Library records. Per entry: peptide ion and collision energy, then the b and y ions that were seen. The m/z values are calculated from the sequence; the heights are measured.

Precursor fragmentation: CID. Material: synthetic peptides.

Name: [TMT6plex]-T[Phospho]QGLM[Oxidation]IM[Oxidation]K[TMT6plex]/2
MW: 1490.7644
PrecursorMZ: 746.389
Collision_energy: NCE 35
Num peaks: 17
376.276 559 y1
411.184 999 b1
448.761 20 y5(2+)
477.272 20 y6(2+)
523.311 320 y2
539.243 210 b2
541.301 20 y7(2+)
596.264 230 b3
636.395 460 y3
709.348 669 b4
783.431 330 y4
856.384 300 b5
896.515 160 y5
953.536 669 y6
969.468 280 b6
1081.595 919 y7
1116.503 220 b7

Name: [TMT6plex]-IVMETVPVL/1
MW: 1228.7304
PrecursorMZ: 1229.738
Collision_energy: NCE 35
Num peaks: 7
442.323 30 b2
573.363 30 b3
702.406 120 b4
803.453 320 b5
902.522 999 b6
999.575 20 b7
1098.643 220 b8

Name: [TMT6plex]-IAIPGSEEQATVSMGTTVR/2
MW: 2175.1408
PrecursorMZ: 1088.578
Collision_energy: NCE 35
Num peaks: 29
343.254 120 b1
414.291 330 b2
527.375 430 b3
533.304 20 y5
640.319 10 y12(2+)
664.345 30 y6
751.377 80 y7
768.482 20 b6
825.394 90 y16(2+)
850.445 40 y8
881.936 40 y17(2+)
897.524 30 b7
917.454 20 y18(2+)
951.493 50 y9
1022.530 60 y10
1026.567 40 b8
1150.589 50 y11
1154.625 20 b9
1225.663 40 b10
1279.631 80 y12
1326.710 10 b11
1408.674 30 y13
1425.779 40 b12
1495.706 20 y14
1552.727 40 y15
1649.780 999 y16
1762.864 60 y17
1801.920 10 b16
1833.901 110 y18

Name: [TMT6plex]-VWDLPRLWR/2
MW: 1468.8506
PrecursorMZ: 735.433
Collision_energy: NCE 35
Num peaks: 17
329.239 80 b1
361.198 30 y2
420.764 50 y6(2+)
474.282 40 y3
498.795 20 b6(2+)
515.318 50 b2
555.337 20 b7(2+)
571.317 40 y8(2+)
630.383 999 y4
648.377 70 b8(2+)
743.429 40 b4
840.520 559 y6
955.547 30 y7
996.583 20 b6
1109.667 10 b7
1141.626 40 y8
1295.746 80 b8

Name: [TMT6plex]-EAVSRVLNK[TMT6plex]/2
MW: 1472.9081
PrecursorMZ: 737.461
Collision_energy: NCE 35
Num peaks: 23
359.213 94 b1
376.276 359 y1
386.729 47 b5(2+)
430.250 94 b2
436.264 47 b6(2+)
473.306 109 y6(2+)
490.319 109 y2
492.806 31 b7(2+)
522.840 47 y7(2+)
529.318 140 b3
549.827 109 b8(2+)
558.359 999 y8(2+)
603.403 125 y3
616.350 62 b4
702.471 250 y4
772.451 78 b5
858.572 16 y5
871.520 31 b6
945.604 62 y6
984.604 78 b7
1044.673 62 y7
1098.647 219 b8
1115.710 125 y8

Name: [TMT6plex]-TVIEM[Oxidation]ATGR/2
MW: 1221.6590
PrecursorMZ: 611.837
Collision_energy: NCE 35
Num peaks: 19
175.119 80 y1
202.616 10 y4(2+)
232.140 60 y2
331.218 290 b1
333.188 80 y3
340.655 20 y6(2+)
397.197 20 y7(2+)
404.225 170 y4
430.286 440 b2
543.370 390 b3
551.261 559 y5
672.413 999 b4
680.303 100 y6
793.387 250 y7
819.448 120 b5
890.485 130 b6
892.456 350 y8
991.533 180 b7
1048.555 240 b8

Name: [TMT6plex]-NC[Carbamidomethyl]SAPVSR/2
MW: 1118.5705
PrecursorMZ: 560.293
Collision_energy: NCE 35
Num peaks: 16
175.119 120 y1
229.640 30 y4(2+)
262.151 40 y2
344.213 160 b1
361.219 30 y3
388.690 10 y7(2+)
458.272 250 y4
504.244 140 b2
529.309 180 y5
591.276 210 b3
616.341 190 y6
662.313 999 b4
759.366 60 b5
776.372 280 y7
858.434 480 b6
945.466 280 b7

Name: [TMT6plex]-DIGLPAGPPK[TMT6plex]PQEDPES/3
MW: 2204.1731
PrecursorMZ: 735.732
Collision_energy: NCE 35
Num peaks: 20
332.145 40 y3
345.197 20 b1
447.172 20 y4
576.215 10 y5
579.796 10 y8(2+)
628.387 140 b4
676.848 310 y10(2+)
702.934 999 b10(2+)
704.273 190 y6
705.359 350 y11(2+)
725.440 30 b5
789.404 310 y13(2+)
796.477 120 b6
801.326 300 y7
815.490 50 b12(2+)
853.498 150 b7
874.457 30 y15(2+)
880.011 80 b13(2+)
930.999 40 y16(2+)
937.525 310 b14(2+)

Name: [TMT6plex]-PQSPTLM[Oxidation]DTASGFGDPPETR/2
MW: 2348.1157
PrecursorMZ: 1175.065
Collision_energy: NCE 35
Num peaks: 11
455.282 10 b2
502.262 10 y4
542.314 20 b3
599.315 999 y5
853.498 20 b6
1115.560 80 b8
1133.522 20 y11
1234.570 60 y12
1287.645 10 b10
1578.767 10 b13
1750.816 639 b15

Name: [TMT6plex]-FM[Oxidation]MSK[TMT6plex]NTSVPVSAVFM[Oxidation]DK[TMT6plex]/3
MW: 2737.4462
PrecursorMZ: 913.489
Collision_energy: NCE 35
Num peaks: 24
376.276 60 y1
377.239 10 b1
491.303 10 y2
619.836 10 y9(2+)
638.338 10 y3
655.315 10 b3
669.370 50 y10(2+)
701.367 60 b8(2+)
742.347 40 b4
750.901 130 b9(2+)
785.406 40 y4
820.432 20 y13(2+)
848.962 40 b11(2+)
884.475 20 y5
892.478 999 b12(2+)
927.997 30 b13(2+)
955.512 10 y6
977.531 60 b14(2+)
1042.544 20 y7
1051.065 20 b15(2+)
1124.583 10 b16(2+)
1182.096 30 b17(2+)
1238.665 100 y9
1500.796 20 b9

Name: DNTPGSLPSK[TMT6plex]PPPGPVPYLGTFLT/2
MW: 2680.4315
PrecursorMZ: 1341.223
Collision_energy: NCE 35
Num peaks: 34
481.266 20 y4
572.231 10 b6
651.371 40 y6
685.315 60 b7
759.412 60 b13(2+)
869.400 10 b9
885.983 70 b16(2+)
907.027 30 y15(2+)
911.487 190 y8
999.069 130 y17(2+)
1010.556 10 y9
1016.041 40 b18(2+)
1055.611 30 y18(2+)
1072.583 190 b19(2+)
1099.127 20 y19(2+)
1101.094 50 b20(2+)
1107.609 60 y10
1127.638 20 y20(2+)
1151.618 40 b21(2+)
1164.630 20 y11
1176.164 290 y21(2+)
1225.152 430 b22(2+)
1226.658 969 b10
1261.683 110 y12
1283.710 70 y23(2+)
1323.711 160 b11
1358.735 100 y13
1420.763 70 b12
1455.788 999 y14
1517.816 20 b13
1574.838 90 b14
1770.959 210 b16
1813.046 30 y15
1997.131 90 y17

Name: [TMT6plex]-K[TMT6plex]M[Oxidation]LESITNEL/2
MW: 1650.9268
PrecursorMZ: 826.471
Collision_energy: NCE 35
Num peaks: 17
375.187 10 y3
476.235 30 y4
532.315 100 b5(2+)
587.428 50 b1
588.857 120 b6(2+)
589.319 110 y5
639.381 120 b7(2+)
676.351 20 y6
696.402 420 b8(2+)
734.464 10 b2
760.923 999 b9(2+)
805.394 10 y7
847.548 20 b3
976.590 60 b4
1063.622 30 b5
1176.706 70 b6
1277.754 30 b7

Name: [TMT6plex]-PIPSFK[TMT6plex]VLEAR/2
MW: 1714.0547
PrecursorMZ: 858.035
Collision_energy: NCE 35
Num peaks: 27
246.156 60 y2
327.223 10 b1
375.199 20 y3
440.307 460 b2
472.808 30 y6(2+)
488.283 20 y4
537.360 30 b3
564.863 20 b6(2+)
587.351 40 y5
589.858 10 y8(2+)
614.397 30 b7(2+)
624.392 40 b4
638.385 140 y9(2+)
670.939 40 b8(2+)
694.927 30 y10(2+)
735.460 160 b9(2+)
771.460 240 b5
944.609 40 y6
1091.677 50 y7
1128.718 50 b6
1178.709 30 y8
1227.786 40 b7
1275.762 999 y9
1340.871 40 b8
1388.846 50 y10
1469.913 320 b9
1540.950 140 b10